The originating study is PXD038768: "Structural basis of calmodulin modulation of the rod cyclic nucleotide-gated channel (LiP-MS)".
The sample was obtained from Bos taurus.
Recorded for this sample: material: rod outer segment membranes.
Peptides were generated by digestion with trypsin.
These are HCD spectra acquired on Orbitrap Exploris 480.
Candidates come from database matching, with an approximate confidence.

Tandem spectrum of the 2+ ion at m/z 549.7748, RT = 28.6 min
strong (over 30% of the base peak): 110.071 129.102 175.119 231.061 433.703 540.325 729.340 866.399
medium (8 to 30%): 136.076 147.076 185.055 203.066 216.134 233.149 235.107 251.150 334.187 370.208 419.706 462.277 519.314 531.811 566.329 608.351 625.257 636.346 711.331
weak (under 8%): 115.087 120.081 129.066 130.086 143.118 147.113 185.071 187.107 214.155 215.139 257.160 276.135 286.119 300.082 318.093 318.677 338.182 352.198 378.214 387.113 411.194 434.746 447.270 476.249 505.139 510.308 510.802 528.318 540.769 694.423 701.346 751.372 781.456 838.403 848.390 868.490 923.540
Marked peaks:
mz,ion
233.149,y2 +LT
370.208,y3 +H
566.329,y5 +PV
694.423,y6 +K
781.456,y7 +S
868.490,y8 +S
434.746,y8^2
231.061,b2 +DD
318.093,b3 +S
729.340,b7
866.399,b8 +H
433.703,b8^2
215.139,y2-H2O
352.198,y3-H2O
300.082,b3-H2O
387.113,b4-H2O
711.331,b7-H2O
848.390,b8-H2O
203.066,a2
701.346,a7
838.403,a8
540.769,precursor-H2O^2
216.134,int SK
251.150,int HL
334.187,int PVH
447.270,int PVHL
110.071,immonium H
Sequence: DDSSKPVHLT (secure)
Modified residues: none
Monoisotopic mass: 1097.5353 Da
Share of listed intensity explained: 50%
Specificity: one end was not made by the enzyme
Residues the ladder does not order: P6-V7, L9-T10